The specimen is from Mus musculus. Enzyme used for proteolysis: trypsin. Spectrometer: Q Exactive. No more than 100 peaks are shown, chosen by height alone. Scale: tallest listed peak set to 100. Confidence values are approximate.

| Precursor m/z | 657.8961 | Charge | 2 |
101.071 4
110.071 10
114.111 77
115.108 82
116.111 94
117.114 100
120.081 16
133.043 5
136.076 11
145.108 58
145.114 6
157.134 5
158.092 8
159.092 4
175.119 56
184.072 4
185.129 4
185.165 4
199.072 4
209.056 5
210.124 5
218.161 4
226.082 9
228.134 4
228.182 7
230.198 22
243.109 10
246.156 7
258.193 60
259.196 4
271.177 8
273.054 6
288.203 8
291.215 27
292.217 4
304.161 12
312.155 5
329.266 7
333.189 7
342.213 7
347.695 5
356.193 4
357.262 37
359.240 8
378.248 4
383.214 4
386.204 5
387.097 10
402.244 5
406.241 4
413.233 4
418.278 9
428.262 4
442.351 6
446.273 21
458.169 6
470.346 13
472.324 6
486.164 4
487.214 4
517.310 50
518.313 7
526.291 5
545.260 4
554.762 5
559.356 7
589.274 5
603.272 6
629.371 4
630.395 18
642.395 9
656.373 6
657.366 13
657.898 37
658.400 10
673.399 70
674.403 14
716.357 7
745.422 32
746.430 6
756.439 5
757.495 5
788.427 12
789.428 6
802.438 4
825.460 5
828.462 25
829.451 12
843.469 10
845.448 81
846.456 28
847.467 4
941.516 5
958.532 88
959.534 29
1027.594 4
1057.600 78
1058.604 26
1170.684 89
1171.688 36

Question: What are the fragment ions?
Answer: tag reporter = 117.114, tag reporter = 116.111, y9 = 958.532, tag reporter = 115.108, y8 = 845.448, y10 = 1057.600, tag reporter = 114.111, y6 = 673.399, b1 = 258.193, tag ion = 145.108, y1 = 175.119, b2 = 357.262, precursor^2 = 657.898, y9 M+1 = 959.534, y8 M+1 = 846.456, y10 M+1 = 1058.604, a1 = 230.198, y6 M+1 = 674.403, b3 = 470.346, y7 = 788.427, precursor^2 M+1 = 658.400, b7 = 843.469, b5 = 642.395, y2-17 = 271.177, y2 = 288.203, y3 = 359.240, y1-17 = 158.092, y5 = 559.356, y3-17 = 342.213, a2 = 329.266, y7 M+1 = 789.428, a3 = 442.351, y4 = 472.324, b7-18 = 825.460, b6 = 756.439, y7-17^2 = 386.204, int(LA-28) = 157.134, int(LA) = 185.129, b1 M+1 = 259.196, b9 = 1027.594, y8 M+2 = 847.467

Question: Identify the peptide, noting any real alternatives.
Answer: (+144.10)-LVLGDNSLAIR - 99%

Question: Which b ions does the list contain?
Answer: b1, b2, b3, b5, b6, b7 and b9.

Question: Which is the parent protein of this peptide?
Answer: Aspartate aminotransferase, cytoplasmic (Got1, P05201), residues 87 to 97.